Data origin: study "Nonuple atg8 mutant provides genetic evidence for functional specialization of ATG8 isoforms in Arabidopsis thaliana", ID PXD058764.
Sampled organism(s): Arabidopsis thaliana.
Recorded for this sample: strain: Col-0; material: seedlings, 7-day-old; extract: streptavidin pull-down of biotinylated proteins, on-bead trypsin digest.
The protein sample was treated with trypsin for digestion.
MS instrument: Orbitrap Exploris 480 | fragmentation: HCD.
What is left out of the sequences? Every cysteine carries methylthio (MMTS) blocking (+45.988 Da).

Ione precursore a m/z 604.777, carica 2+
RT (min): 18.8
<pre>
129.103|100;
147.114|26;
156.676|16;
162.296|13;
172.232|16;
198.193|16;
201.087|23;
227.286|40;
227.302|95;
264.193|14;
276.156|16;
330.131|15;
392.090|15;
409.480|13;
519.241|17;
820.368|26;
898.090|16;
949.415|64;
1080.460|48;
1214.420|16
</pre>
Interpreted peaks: y1-H2O (129.103) | y8 (949.415) | y9 (1080.460) | y7 (820.368) | y1 (147.114) | y4 (519.241) | y2 (276.156) | internal-AEE (330.131)
Top hit: KMETAEENEK - very high
Modified residues: none
Theoretical neutral mass: 1207.5391 Da
Bond coverage: 6 of 9
From protein: Nucleolar protein 56 (At1g56110, A0A178WNA8)
Residues: 479-488
Residues whose order the peaks leave open: T4-E6, E7-N8